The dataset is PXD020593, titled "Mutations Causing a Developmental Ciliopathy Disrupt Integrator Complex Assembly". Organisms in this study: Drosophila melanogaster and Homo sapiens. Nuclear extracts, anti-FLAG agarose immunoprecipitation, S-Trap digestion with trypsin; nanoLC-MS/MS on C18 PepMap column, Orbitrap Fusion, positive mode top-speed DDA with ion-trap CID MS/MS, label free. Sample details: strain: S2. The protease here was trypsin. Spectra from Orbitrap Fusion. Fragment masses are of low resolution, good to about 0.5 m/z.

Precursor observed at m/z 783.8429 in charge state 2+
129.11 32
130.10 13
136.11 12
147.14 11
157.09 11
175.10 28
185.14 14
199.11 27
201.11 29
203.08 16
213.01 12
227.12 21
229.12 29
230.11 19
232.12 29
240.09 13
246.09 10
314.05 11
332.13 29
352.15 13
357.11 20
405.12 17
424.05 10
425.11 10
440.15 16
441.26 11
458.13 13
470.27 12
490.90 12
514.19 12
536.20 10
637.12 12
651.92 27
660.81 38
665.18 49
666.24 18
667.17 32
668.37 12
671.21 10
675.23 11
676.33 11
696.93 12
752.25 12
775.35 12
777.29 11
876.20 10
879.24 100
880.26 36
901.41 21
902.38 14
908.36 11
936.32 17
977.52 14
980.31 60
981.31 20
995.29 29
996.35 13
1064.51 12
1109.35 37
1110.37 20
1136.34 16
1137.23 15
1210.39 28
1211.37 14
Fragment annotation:
175.10,y1 +R
405.12,y3 +TE
536.20,y4 +M
667.17,y5 +M
879.24,y7 +PD
980.31,y8 +T
490.90,y8++
1109.35,y9 +E
1210.39,y10 +T
229.12,b2 +VE
357.11,b3 +Q
458.13,b4 +T
157.09,y1-H2O
660.81,y11-H2O++
440.15,b4-H2O
671.21,b6-NH3
201.11,a2
880.26,y7 13C
981.31,y8 13C
1110.37,y9 13C
1211.37,y10 13C
Best hit: VEQTETPDMMTER [0.99]
Modifications: none
Calculated mass: 1565.6702 Da
Precursor mass error: +0.7 ppm
Cleavages seen: 9 of 12
Organism: Drosophila melanogaster
Measured neutral mass: 1565.671 Da
Order not shown by the fragments: V1-E2, P7-D8, T11-E12